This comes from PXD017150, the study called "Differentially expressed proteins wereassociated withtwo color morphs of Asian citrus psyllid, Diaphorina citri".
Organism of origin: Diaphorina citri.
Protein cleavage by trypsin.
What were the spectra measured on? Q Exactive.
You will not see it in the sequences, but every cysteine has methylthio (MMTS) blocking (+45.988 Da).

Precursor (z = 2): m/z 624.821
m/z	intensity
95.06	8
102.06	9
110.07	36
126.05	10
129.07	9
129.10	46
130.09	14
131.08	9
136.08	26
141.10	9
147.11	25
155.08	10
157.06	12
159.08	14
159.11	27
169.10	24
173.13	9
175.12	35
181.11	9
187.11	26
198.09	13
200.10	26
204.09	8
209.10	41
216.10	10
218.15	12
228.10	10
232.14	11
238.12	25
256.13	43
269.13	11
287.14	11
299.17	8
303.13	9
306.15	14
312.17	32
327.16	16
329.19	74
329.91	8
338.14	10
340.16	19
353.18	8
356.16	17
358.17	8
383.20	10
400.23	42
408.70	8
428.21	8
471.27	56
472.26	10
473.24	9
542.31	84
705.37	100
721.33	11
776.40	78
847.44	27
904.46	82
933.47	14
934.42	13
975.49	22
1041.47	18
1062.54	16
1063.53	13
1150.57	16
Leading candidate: VSSAGAAYAAAPGR
Estimated confidence: 99%
Other contenders: none in contention
Mods: none
Chemical formula: C53H85N17O18
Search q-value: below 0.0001
From protein: RNA-binding protein squid-like isoform X1 (LOC103514559, A0A3Q0J476)
Organism: Diaphorina citri
Residues whose order the peaks leave open: V1-S2
Fragment matches: 175.12 = y1 | 232.14 = y2 | 329.19 = y3 | 400.23 = y4 | 471.27 = y5 | 542.31 = y6 | 705.37 = y7 | 353.18 = y7++ | 776.40 = y8 | 847.44 = y9 | 904.46 = y10 | 975.49 = y11 | 1062.54 = y12 | 187.11 = b2 | 473.24 = b6 | 312.17 = y3-NH3 | 383.20 = y4-NH3 | 169.10 = b2-H2O | 256.13 = b3-H2O | 327.16 = b4-H2O | 159.11 = a2 | 129.07 = internal AG | 131.08 = internal SA-CO | 155.08 = internal PG | 159.08 = internal SA | 198.09 = internal SAG-H2O | 200.10 = internal AGA | 216.10 = internal SAG | 287.14 = internal SAGA | 303.13 = internal SSAG | 306.15 = internal AAY | 136.08 = immonium Y